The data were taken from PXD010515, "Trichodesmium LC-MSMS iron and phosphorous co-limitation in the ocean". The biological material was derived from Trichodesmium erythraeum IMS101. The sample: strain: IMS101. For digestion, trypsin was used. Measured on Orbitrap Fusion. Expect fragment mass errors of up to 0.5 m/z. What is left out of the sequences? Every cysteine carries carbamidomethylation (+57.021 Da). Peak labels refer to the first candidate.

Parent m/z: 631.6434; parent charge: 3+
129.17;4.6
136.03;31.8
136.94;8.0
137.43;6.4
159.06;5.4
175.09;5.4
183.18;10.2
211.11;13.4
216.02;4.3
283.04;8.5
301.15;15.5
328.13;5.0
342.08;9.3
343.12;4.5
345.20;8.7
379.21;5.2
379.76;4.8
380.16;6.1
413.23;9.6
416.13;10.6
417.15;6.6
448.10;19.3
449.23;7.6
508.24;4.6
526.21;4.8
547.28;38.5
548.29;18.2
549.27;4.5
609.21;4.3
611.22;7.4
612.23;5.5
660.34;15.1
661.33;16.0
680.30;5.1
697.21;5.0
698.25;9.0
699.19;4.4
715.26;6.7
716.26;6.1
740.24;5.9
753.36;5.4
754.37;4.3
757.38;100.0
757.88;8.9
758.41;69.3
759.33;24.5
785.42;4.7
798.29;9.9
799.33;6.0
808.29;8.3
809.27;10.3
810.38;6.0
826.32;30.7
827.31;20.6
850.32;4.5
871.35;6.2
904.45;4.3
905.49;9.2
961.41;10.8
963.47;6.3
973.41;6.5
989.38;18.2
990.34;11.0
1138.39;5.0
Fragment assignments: immonium Y at 136.03, y_1+ at 175.09, b_2-H2O+ at 283.04, b_2+ at 301.15, y_3-NH3+ at 328.13, y_3+ at 345.20, y_7++ at 379.21, y_4+ at 416.13, b_3+ at 448.10, b_3+ iso1 at 449.23, y_5+ at 547.28, y_5+ iso1 at 548.29, b_4+ at 611.22, y_6+ at 660.34, b_5-H2O+ at 680.30, b_5+ at 698.25, b_5+ iso1 at 699.19, y_7+ at 757.38, a_6+ at 798.29, b_6-H2O+ at 808.29, b_6-NH3+ at 809.27, b_6-NH3+ iso1 at 810.38, b_6+ at 826.32, b_6+ iso1 at 827.31, y_8+ at 904.45, a_7+ at 961.41, b_7+ at 989.38, b_7+ iso1 at 990.34
Ranked matches: {"YHFYSQYFPLMALGR": "99%"}
Modifications: none; Elemental formula: C92H125N21O21S; Precursor mass error: +0.2 ppm; Explained intensity: 58%; Cleavages seen: 12 of 14; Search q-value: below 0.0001; From protein: Squalene-hopene cyclase (Tery_0727, Q118B5); Residues: 611-625; Precursor neutral mass: 1891.908 Da